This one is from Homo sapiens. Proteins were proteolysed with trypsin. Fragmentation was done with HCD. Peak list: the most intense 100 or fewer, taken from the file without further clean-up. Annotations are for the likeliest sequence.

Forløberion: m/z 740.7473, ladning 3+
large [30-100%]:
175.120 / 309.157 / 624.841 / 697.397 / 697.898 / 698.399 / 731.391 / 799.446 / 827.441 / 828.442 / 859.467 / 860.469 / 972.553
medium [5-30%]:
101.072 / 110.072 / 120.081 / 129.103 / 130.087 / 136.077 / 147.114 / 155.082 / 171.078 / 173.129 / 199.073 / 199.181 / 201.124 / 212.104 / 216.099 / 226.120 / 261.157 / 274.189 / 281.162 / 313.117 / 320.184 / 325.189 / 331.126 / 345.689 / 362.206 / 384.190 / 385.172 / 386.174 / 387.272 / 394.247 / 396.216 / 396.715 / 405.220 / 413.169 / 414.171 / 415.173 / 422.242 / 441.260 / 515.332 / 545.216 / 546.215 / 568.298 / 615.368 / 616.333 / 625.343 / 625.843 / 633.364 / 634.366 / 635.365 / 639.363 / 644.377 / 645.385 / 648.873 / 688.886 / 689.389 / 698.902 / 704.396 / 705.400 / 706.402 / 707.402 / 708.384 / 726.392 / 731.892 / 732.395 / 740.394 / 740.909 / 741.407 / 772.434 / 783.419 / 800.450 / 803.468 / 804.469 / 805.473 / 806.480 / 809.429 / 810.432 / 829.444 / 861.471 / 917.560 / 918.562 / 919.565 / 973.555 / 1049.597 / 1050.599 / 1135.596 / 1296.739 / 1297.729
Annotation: 175.120 y1 +R, 274.189 y2 +V, 387.272 y3 +L, 515.332 y4 +Q, 644.377 y5 +E, 772.434 y6 +Q, 859.467 y7 +S, 972.553 y8 +I, 1296.739 y11 +PNL, 648.873 y11++, 697.397 y12++ +P, 441.260 b5, 639.363 b7 +PT, 320.184 b7++, 726.392 b8 +S, 827.441 b9 +T, 1135.596 b12 +PPN, 568.298 b12++, 624.841 b13++ +L, 688.886 y12-NH3++, 708.384 b8-H2O, 809.429 b9-H2O, 405.220 b9-H2O++, 616.333 b13-NH3++, 698.399 a8, 799.446 a9, 155.082 internal-GP, 173.129 internal-IS-CO, 201.124 internal-IS, 212.104 internal-PN, 216.099 internal-SQ, 309.157 internal-PPN, 325.189 internal-PNL, 422.242 internal-PPNL, 101.072 Imm-Q, 625.343 b13++ M+1, 625.843 b13++ M+2, 645.385 y5 M+1, 689.389 y12-NH3++ M+1, 697.898 y12++ M+1, 800.450 a9 M+1, 810.432 b9-H2O M+1, 828.442 b9 M+1, 829.444 b9 M+2, 860.469 y7 M+1, 861.471 y7 M+2, 973.555 y8 M+1
Possible peptides: {"RGLGGPTSTPPNLISQEQLVR": "confident, 99%"}
PTMs: none; Theoretical neutral mass: 2219.2022 Da; Precursor error: +8.0 ppm; Backbone bonds with an ion: 14 of 20; Protein's organism: Homo sapiens; Residues whose order the peaks leave open: R1-G5, P6-T7, P11-N12